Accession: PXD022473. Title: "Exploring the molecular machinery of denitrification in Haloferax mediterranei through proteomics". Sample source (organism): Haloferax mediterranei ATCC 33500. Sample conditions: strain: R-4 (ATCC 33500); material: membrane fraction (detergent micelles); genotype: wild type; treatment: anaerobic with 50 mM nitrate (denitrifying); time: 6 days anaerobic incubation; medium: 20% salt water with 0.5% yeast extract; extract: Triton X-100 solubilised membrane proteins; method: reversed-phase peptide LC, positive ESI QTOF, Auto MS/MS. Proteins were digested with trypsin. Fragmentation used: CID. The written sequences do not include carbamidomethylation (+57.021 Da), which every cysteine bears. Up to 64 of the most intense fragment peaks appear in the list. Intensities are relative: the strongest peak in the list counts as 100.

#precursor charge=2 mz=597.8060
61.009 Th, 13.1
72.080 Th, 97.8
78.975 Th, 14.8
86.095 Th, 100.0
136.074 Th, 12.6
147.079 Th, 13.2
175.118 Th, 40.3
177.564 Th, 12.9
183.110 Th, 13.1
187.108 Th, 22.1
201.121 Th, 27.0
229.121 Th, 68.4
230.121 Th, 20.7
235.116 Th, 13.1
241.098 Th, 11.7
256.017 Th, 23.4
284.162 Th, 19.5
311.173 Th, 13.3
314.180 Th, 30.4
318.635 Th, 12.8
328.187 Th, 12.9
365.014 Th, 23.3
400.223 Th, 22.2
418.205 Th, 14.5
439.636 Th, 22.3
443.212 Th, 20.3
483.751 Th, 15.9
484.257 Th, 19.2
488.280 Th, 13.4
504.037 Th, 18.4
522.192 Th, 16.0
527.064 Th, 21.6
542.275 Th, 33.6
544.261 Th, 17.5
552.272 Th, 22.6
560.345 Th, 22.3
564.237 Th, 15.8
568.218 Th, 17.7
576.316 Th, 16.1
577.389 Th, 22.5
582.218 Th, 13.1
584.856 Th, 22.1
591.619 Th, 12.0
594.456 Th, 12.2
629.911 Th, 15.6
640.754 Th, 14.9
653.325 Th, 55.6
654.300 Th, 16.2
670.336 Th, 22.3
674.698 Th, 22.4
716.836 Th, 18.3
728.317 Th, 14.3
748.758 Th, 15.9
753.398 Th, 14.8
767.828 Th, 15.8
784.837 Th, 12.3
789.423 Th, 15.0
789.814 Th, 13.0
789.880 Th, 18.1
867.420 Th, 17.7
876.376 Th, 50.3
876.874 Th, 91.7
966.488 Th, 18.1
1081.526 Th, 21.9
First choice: LDVDVTTFER
Est. probability: 0.99
Modified residues: none | Formula: C52H83N13O19 | Calculated monoisotopic mass: 1193.5928 Da | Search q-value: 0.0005 | Source protein: SAM-dependent methlyltransferase (gcd14, I3R4K7) | Stretches of unproven order: T7-E9
Peak identities:
- 175.118: y1
- 552.272: y4
- 653.325: y5
- 867.420: y7
- 966.488: y8
- 483.751: y8^2+
- 1081.526: y9
- 229.121: b2
- 328.187: b3
- 443.212: b4
- 542.275: b5
- 201.121: a2
- 72.080: immonium V
- 86.095: immonium L/I
- 484.257: y8^2+ isotope